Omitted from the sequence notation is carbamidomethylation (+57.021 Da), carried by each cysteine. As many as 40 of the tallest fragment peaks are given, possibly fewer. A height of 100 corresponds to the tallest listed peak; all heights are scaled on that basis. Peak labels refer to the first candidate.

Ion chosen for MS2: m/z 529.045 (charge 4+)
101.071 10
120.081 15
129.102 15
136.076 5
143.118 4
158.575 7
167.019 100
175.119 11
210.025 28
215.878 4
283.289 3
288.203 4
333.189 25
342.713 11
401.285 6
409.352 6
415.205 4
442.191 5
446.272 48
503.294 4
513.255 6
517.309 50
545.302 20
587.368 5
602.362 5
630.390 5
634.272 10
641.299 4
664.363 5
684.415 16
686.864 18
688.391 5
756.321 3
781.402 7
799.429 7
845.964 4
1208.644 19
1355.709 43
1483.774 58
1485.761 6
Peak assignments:
m/z 175.119: y1
m/z 333.189: y3
m/z 446.272: y4
m/z 517.309: y5
m/z 630.390: y6
m/z 1208.644: b10
m/z 1355.709: b11
m/z 1483.774: b12
m/z 101.071: imm(Q)
m/z 120.081: imm(F)
Ranking:
1) VKEILQCHSLFQIALASR - 0.90
Formula: C94H157N27O26S; Protein match: Rho guanine nucleotide exchange factor 10 (ARHGEF10, O15013); Species: Homo sapiens; Observed mass: 2112.151 Da

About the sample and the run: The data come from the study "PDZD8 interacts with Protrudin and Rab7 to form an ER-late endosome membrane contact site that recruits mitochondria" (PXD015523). Species: Homo sapiens. The study identifies interaction partners of the ER protein PDZD8 and of Protrudin (ZFYVE27) to characterise an ER–late endosome membrane contact site. Endogenous proteins were immunoprecipitated from crosslinked HCT116 cells with anti-PDZD8 or anti-Protrudin antibodies, or without antibody as control, in three biological replicates each, and analysed by label-free mass spectrometry. Peptides were generated by digestion with trypsin. Spectra from Q Exactive Plus. Fragments with a clear isotope pattern were recalculated as singly charged ions.